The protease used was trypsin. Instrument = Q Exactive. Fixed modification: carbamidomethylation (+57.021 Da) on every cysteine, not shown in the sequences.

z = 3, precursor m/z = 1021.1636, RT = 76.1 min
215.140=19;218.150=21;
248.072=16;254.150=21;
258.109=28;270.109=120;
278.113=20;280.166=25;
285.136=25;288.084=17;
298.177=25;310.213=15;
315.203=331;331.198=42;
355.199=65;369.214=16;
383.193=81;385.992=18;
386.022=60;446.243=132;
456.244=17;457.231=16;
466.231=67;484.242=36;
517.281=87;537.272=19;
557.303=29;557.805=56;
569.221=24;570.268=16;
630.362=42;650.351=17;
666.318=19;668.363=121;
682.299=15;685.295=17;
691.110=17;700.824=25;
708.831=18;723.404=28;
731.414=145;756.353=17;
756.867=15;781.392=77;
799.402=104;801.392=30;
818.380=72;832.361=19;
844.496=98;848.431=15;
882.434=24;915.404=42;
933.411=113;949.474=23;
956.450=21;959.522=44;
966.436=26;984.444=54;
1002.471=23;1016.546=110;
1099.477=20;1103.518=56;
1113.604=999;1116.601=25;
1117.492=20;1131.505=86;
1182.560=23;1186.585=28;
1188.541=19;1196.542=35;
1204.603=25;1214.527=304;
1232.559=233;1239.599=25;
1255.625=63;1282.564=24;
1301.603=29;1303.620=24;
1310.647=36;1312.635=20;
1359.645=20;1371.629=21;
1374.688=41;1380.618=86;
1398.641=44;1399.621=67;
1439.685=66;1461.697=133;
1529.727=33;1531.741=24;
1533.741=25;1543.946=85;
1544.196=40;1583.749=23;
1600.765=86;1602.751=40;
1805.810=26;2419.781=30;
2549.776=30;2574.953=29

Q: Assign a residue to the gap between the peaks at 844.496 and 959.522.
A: The interval measures 115.026 and matches aspartate (D), residue mass 115.027.

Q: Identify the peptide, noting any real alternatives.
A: EGLN[Deamidated]GDLFHFTPSLASCTPGDITLAMPAK (90%)

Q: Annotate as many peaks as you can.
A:
218.150 y2
315.203 y3
446.243 y4
517.281 y5
630.362 y6
731.414 y7
844.496 y8
959.522 y9
1016.546 y10
1113.604 y11
557.303 y11 2+
1374.688 y13
1461.697 y14
984.444 b9
1131.505 b10
1232.559 b11
708.831 b13 2+
1529.727 b14
1600.765 b15
298.177 y3-NH3
569.221 b6-H2O
682.299 b7-H2O
966.436 b9-H2O
1398.641 b13-H2O
1399.621 b13-NH3
1583.749 b15-NH3
915.404 b17-H2O 2+
956.450 a9
1103.518 a10
215.140 internal-IT
248.072 internal-SC
270.109 internal-PGD
285.136 internal-FH
288.084 internal-N[Deamidated]GD
369.214 internal-PSLA
383.193 internal-PGDI
456.244 internal-PSLAS
484.242 internal-PGDIT